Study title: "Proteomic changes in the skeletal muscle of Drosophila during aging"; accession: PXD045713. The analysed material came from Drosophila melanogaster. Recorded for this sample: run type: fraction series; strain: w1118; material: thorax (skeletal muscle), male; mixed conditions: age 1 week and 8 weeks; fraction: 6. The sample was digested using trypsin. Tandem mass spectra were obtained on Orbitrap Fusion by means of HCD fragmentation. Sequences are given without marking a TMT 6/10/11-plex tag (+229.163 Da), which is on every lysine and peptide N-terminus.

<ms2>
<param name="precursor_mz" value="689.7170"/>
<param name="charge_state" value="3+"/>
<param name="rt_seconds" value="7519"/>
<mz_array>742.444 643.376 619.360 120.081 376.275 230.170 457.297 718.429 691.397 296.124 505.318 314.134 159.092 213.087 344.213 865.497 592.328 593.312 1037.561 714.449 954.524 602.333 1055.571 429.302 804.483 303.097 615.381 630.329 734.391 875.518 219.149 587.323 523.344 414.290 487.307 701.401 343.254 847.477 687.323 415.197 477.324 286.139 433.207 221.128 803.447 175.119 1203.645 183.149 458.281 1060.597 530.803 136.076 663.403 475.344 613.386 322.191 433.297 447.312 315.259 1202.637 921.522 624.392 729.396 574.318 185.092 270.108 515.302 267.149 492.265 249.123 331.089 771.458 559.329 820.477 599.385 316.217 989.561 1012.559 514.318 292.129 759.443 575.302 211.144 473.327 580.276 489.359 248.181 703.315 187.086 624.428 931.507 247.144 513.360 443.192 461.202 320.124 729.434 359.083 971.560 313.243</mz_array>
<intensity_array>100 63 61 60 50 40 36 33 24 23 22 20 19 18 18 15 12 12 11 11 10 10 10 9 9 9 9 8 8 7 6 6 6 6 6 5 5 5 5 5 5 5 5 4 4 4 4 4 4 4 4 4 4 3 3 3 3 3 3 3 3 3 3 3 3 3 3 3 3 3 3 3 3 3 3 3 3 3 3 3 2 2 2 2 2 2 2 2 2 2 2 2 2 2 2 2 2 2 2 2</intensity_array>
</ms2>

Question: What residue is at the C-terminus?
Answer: Lysine (K)

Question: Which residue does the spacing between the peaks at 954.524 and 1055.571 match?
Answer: The residue mass of threonine (T) is 101.048, which matches the gap of 101.047.

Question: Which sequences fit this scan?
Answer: {"NIWVPDTFFVNEK": "99%"}

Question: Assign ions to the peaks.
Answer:
* 376.28 = y1+
* 505.32 = y2+
* 619.36 = y3+
* 718.43 = y4+
* 865.50 = y5+
* 1012.56 = y6+
* 344.21 = b1+
* 457.30 = b2+
* 643.38 = b3+
* 742.44 = b4+
* 954.52 = b6+
* 1055.57 = b7+
* 1202.64 = b8+
* 487.31 = y2-H2O+
* 602.33 = y3-NH3+
* 701.40 = y4-NH3+
* 1037.56 = b7-H2O+
* 316.22 = a1+
* 429.30 = a2+
* 615.38 = a3+
* 714.45 = a4+
* 185.09 = int PD-CO
* 213.09 = int PD
* 219.15 = int FV-CO
* 221.13 = int TF-CO
* 247.14 = int FV
* 249.12 = int TF
* 296.12 = int PDT-H2O
* 314.13 = int PDT
* 461.20 = int PDTF
* 120.08 = immonium F
* 159.09 = immonium W
* 230.17 = whole tag
* 1203.65 = b8+ iso1

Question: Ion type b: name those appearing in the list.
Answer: b1, b2, b3, b4, b6, b7 and b8.

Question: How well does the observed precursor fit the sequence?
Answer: Referenced to the computed m/z of 689.7154, the error is +2.4 ppm.